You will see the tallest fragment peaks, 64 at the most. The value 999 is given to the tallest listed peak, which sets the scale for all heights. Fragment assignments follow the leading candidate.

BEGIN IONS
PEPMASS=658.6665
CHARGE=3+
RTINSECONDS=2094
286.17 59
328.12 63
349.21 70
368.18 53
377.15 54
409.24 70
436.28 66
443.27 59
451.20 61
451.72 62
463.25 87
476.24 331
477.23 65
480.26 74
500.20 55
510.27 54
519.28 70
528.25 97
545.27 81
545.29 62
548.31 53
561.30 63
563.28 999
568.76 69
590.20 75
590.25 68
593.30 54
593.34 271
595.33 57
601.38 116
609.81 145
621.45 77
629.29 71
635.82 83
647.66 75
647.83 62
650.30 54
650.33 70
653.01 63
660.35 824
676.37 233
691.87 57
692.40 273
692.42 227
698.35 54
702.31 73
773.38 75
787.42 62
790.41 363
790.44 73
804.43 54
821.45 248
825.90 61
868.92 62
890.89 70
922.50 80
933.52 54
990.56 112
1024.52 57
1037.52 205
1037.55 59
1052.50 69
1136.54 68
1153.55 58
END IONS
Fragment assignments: 476.24 [y4]; 563.28 [y5 +S]; 676.37 [y6 +I]; 790.41 [y7 +N]; 1052.50 [y9 +DF]; 1153.55 [y10 +T]; 480.26 [b4]; 593.34 [b5 +L]; 692.40 [b6 +V]; 821.45 [b7 +E]; 922.50 [b8 +T]; 1037.52 [b9 +D]; 545.27 [y5-H2O]; 773.38 [y7-NH3]; 1136.54 [y10-NH3]; 568.76 [y10-NH3^2]; 804.43 [b7-NH3]; 510.27 [b9-H2O^2]; 653.01 [p-NH3^3]
Call: IHQTLVETDFNISETAR, probability 0.99
PTMs: none | Formula: C85H136N24O30 | Theoretical neutral mass: 1972.9854 Da | Cleavages seen: 10 of 16 | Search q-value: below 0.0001 | From protein: Two-component response regulator protein (CCNA_01845, A0A0H3C8Y0) | Location: 142-158 | Organism: Caulobacter vibrioides | Order not shown by the fragments: I1-T4, E14-R17

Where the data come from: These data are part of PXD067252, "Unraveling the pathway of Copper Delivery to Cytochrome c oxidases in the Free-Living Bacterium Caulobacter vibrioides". Source organism: Caulobacter vibrioides NA1000. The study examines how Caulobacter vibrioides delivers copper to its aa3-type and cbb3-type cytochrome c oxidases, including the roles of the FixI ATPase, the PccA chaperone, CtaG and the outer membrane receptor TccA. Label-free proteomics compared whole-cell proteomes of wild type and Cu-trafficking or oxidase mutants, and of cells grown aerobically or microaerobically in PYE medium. Experimental condition: strain: NA1000; material: whole cells. The sample was digested using trypsin. The instrument was timsTOF Pro.